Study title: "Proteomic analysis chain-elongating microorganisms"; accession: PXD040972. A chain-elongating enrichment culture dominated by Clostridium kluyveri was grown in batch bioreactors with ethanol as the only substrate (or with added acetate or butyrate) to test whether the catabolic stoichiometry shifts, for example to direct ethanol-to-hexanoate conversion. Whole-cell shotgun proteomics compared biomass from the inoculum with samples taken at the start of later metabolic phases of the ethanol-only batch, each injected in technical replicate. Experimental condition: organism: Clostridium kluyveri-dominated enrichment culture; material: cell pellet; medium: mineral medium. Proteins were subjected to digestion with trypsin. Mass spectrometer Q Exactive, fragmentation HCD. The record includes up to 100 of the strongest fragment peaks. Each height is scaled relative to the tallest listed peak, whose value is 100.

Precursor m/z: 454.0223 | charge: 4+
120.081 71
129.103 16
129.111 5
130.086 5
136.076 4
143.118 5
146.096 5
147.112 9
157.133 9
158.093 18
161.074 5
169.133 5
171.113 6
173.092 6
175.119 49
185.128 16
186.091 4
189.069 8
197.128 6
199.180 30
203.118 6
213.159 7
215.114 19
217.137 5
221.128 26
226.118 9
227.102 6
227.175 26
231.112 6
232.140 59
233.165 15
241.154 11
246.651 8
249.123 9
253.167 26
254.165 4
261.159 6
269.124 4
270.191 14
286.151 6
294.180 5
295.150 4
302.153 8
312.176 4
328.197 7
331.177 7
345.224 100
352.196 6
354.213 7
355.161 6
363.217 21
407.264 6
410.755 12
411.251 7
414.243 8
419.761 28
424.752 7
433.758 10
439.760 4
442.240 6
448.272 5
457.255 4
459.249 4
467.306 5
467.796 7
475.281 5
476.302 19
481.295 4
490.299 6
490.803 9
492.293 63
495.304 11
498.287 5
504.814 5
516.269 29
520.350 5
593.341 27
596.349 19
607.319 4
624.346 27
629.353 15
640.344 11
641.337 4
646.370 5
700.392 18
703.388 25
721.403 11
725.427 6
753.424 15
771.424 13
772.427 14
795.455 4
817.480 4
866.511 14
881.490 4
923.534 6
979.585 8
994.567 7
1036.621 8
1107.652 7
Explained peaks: 175.119: y1 +R, 232.140: y2 +G, 345.224: y3 +I, 492.293: y4 +F, 246.651: y4++, 593.341: y5 +T, 721.403: y7 +GA, 286.151: b2 +ER, 414.243: b3 +K, 640.344: b5 +PE, 753.424: b6 +I, 866.511: b7 +L, 433.758: b7++, 979.585: b8 +L, 490.299: b8++, 158.093: y1-NH3, 215.114: y2-NH3, 328.197: y3-NH3, 646.370: y6-H2O, 703.388: y7-H2O, 352.196: y7-H2O++, 269.124: b2-NH3, 424.752: b7-H2O++, 481.295: b8-H2O++, 725.427: a6, 143.118: int IG-CO, 171.113: int IG, 173.092: int AT, 199.180: int IL-CO, 221.128: int TF-CO, 227.102: int PE, 227.175: int IL, 231.112: int TF-H2O, 233.165: int FI-CO, 249.123: int TF, 261.159: int FI, 120.081: Imm-F
Match: ERKPEILLIGATFIGR
P(correct): 99%
Mods: none
Chemical formula: C83H141N23O22
Error: -1.1 ppm
Intensity explained: 55%
Bonds covered: 12 of 15
Order not shown by the fragments: E1-R2, P4-E5, G10-A11